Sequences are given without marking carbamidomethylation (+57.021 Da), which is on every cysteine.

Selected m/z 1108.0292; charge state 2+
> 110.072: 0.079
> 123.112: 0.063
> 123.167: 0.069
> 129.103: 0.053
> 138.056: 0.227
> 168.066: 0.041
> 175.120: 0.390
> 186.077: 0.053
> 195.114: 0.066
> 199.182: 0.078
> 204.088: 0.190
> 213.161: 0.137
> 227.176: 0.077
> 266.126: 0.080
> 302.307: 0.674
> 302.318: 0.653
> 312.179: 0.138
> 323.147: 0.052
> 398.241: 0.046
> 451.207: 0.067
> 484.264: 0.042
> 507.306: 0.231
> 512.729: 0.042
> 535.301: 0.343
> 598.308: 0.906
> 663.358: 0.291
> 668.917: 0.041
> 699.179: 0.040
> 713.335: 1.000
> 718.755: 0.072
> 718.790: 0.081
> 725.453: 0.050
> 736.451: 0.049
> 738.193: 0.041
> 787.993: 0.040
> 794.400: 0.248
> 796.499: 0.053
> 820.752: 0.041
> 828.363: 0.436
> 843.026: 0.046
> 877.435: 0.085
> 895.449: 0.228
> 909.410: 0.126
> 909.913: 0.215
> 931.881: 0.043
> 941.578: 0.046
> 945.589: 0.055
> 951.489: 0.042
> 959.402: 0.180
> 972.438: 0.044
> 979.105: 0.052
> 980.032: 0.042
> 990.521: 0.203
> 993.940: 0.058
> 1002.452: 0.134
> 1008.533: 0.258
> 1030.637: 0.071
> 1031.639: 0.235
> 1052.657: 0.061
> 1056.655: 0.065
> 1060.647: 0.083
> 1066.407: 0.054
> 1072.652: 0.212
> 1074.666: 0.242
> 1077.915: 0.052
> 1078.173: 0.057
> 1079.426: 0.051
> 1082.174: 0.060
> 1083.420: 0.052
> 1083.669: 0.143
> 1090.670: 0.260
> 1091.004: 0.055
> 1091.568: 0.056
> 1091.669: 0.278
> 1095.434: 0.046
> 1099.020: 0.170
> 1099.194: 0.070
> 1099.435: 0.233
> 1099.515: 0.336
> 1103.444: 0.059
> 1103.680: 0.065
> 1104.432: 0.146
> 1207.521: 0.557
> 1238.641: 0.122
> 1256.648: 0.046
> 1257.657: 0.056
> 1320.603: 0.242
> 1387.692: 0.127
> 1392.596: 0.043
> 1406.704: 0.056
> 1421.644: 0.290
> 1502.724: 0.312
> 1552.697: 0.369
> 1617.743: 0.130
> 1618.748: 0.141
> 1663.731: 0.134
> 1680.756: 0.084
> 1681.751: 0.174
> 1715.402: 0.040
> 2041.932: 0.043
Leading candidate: VLGQHQMTITFMN[+0.9840]DNTAHR (very high, 99%)
PTMs: deamidation on N13 | Chemical formula: C93H147N29O30S2 | Calculated mass: 2214.0310 Da | Matched intensity: 58% | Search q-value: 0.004 | Protein: Zona pellucida sperm-binding protein 2 (ZP2, Q9BH10) | Position in protein: 106-124 | Organism: Bos taurus | Order not shown by the fragments: V1-L2, G3-Q4, T10-F11, T16-A17
Assigned peaks: imm. H at 110.072 | y1 at 175.120 | b2 at 213.161 | int QH at 266.126 | y2 at 312.179 | int GQH at 323.147 | b4 at 398.241 | int GQHQ at 451.207 | y4 at 484.264 | a5 at 507.306 | b5 at 535.301 | y5 at 598.308 | b6 at 663.358 | y6 at 713.335 | b7 at 794.400 | y7 at 828.363 | b8-18 at 877.435 | b8 at 895.449 | y15^2 at 909.410 | y15^2 isotope at 909.913 | y8 at 959.402 | b9-18 at 990.521 | b9 at 1008.533 | b10-18 at 1091.568 | precursor-18^2 at 1099.020 | precursor-17^2 at 1099.515 | y10 at 1207.521 | b11-18 at 1238.641 | b11 at 1256.648 | b11 isotope at 1257.657 | y11 at 1320.603 | b12 at 1387.692 | y12 at 1421.644 | b13 at 1502.724 | y13 at 1552.697 | b14 at 1617.743 | b14 isotope at 1618.748 | y14-17 at 1663.731 | y14 at 1680.756

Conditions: The biological material was derived from Bos taurus. The sample: material: in vitro matured oocytes (pool of 200). The digest was prepared with trypsin. The instrument was Q Exactive.